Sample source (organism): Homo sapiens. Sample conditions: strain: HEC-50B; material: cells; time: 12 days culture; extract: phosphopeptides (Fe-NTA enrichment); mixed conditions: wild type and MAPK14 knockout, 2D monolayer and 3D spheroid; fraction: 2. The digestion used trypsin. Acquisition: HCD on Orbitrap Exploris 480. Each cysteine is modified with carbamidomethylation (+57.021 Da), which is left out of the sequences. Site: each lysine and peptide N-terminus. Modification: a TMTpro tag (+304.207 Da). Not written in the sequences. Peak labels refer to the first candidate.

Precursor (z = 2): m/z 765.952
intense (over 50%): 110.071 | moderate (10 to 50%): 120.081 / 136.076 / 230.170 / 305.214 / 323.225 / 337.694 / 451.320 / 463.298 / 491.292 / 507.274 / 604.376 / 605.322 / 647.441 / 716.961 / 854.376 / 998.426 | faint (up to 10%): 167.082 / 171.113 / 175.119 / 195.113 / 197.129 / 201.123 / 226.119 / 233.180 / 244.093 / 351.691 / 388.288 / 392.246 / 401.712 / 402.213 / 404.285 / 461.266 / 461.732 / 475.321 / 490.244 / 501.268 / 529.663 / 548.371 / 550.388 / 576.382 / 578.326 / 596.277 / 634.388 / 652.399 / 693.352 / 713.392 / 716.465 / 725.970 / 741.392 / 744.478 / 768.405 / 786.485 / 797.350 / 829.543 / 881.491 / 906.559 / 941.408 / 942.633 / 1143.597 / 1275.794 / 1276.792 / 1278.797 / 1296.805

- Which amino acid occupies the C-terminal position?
  Lysine (K).

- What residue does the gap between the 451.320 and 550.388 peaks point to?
  Here the gap is 99.068, a match for valine (V) with its residue mass of 99.068.

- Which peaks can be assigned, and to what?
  {"tag ion": 305.214, "y1": 451.320, "a1": 463.298, "b1": 491.292, "y2": 550.388, "a2": 576.382, "b2": 604.376, "y3": 647.441, "y4-H3PO4": 716.465, "prec-H3PO4²⁺": 716.961, "b4-H3PO4": 786.485, "y5-H3PO4": 829.543, "y6-H3PO4": 942.633}

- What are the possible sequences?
  WLIS[+79.9663]PVK (prob. 99%)

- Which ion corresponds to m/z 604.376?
  Peak m/z 604.376 -> b2: the first 2 residues (WL), charge 1+.

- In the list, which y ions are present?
  y1, y2 and y3.